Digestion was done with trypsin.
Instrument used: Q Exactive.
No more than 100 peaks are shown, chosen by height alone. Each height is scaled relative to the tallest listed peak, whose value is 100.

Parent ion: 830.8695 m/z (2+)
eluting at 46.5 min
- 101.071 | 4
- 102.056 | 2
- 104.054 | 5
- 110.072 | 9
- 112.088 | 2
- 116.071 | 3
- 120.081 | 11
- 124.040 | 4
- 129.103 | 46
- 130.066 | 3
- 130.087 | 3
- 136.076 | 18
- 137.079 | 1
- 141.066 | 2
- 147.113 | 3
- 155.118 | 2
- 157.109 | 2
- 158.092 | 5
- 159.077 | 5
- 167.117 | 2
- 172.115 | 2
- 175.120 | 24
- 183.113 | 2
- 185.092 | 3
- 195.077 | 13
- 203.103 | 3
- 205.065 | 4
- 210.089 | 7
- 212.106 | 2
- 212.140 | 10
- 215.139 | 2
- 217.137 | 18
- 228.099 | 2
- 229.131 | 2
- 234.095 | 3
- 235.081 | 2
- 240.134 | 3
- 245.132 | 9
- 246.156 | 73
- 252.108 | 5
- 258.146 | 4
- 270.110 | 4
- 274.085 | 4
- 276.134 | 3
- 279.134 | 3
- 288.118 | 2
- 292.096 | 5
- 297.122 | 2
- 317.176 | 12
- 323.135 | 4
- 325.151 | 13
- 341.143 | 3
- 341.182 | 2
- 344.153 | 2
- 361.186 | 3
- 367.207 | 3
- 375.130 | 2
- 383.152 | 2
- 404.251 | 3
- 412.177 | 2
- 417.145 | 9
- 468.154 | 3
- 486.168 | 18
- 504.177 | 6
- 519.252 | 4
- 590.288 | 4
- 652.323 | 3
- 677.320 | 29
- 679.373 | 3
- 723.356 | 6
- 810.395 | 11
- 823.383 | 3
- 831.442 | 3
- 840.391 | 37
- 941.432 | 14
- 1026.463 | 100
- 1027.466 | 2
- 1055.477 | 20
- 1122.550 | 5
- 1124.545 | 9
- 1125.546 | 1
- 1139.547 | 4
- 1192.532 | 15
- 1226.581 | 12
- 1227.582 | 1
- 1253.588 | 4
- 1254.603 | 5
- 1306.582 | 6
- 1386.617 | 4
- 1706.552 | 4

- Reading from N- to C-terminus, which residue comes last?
  R, arginine.

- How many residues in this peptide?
  The peptide has 15 residues.

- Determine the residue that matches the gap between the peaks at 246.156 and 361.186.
  A difference of 115.030 is observed; it matches aspartate (D), residue mass 115.027.

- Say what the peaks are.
  175.120 = y1; 246.156 = y2; 361.186 = y3; 519.252 = y5; 590.288 = y6; 677.320 = y7; 840.391 = y8; 1026.463 = y9; 1139.547 = y10; 1226.581 = y11; 288.118 = b3; 157.109 = y1-H2O; 158.092 = y1-NH3; 229.131 = y2-NH3; 344.153 = y3-NH3; 270.110 = b3-H2O; 417.145 = b4-H2O; 504.177 = b5-H2O; 102.056 = a1; 203.103 = a2; 141.066 = internal TG-H2O; 159.077 = internal TG; 205.065 = internal GM[+15.9949]; 274.085 = internal GM[+15.9949]S-H2O; 292.096 = internal GM[+15.9949]S; 104.054 = imm. M; 112.088 = imm. R-NH3; 136.076 = imm. Y; 137.079 = imm. Y iso1; 1027.466 = y9 iso1; 1227.582 = y11 iso1

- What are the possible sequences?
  {"ETGM[+15.9949]SIWYSASADAR": 0.99}

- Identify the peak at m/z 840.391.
  m/z 840.391: y8, the last 8 residues (YSASADAR), charge 1+.

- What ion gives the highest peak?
  It is y9 at m/z 1026.463: the last 9 residues (WYSASADAR), charge 1+.

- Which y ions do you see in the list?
  y1, y2, y3, y5, y6, y7, y8, y9, y10 and y11.